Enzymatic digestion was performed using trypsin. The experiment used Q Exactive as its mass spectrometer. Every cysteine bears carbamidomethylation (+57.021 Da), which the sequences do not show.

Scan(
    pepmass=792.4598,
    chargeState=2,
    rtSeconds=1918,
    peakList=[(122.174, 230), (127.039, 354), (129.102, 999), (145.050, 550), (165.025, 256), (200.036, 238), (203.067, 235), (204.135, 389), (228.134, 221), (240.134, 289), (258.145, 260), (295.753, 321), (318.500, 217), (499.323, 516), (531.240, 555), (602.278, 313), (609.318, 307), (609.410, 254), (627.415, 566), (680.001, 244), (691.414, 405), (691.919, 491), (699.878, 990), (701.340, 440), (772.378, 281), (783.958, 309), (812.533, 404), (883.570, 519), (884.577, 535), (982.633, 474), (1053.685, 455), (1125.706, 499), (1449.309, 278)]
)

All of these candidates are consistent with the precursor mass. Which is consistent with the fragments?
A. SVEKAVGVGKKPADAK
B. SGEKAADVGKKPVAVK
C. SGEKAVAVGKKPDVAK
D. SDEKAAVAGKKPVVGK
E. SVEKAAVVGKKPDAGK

D. Number of matched b and y ions: 0 for A, 0 for B, 0 for C, 12 for D and 1 for E.

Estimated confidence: very high
Matched peaks: {"y1-H2O": 129.102, "b2": 203.067, "y2": 204.135, "internal VAG": 228.134, "internal EK-H2O": 240.134, "internal EK": 258.145, "y5": 499.323, "b5": 531.240, "b6": 602.278, "y6": 627.415, "b7": 701.340, "b8": 772.378, "prec-NH3++": 783.958, "y8": 812.533, "y9": 883.570, "y9 isotope": 884.577, "y10": 982.633, "y11": 1053.685}